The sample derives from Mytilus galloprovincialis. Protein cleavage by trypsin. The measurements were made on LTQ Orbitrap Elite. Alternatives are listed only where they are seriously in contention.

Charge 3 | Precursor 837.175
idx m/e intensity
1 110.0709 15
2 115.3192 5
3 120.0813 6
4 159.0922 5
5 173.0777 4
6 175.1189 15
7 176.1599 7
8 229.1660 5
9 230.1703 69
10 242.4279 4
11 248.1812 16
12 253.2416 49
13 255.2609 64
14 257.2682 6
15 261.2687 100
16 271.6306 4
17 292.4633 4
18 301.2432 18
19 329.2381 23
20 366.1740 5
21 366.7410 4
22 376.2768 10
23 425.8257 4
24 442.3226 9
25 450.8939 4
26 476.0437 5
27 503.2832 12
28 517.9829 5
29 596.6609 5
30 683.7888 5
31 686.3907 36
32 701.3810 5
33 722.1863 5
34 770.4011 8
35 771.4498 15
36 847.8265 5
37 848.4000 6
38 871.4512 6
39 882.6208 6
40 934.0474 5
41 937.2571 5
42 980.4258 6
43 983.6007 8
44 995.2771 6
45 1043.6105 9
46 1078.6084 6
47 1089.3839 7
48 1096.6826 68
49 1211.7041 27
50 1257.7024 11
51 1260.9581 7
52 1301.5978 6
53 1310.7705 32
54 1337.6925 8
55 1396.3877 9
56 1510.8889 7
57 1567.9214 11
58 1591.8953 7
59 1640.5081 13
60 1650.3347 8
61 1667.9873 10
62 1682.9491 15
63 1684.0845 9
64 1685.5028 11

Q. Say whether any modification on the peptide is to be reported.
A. Yes, it bears a TMT 6/10/11-plex tag on the N-terminus and a TMT 6/10/11-plex tag on K7.

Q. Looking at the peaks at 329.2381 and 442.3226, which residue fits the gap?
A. A residue mass of 113.0841, that of leucine or isoleucine (L/I), matches the observed gap of 113.0845.

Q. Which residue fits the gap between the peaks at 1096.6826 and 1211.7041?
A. The distance between the peaks is 115.0215, which fits the residue mass of aspartate (D), 115.0269.

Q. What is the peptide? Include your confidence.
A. [TMT6plex]-VIEDVGK[TMT6plex]VDLLVNNAAIIR
Chance of being right: 0.99

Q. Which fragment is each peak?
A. 175.1189 (y1) | 230.1703 (cleaved tag) | 301.2432 (a1) | 329.2381 (b1) | 442.3226 (b2) | 686.3907 (b4) | 771.4498 (y7) | 983.6007 (y9) | 1096.6826 (y10) | 1211.7041 (y11) | 1310.7705 (y12)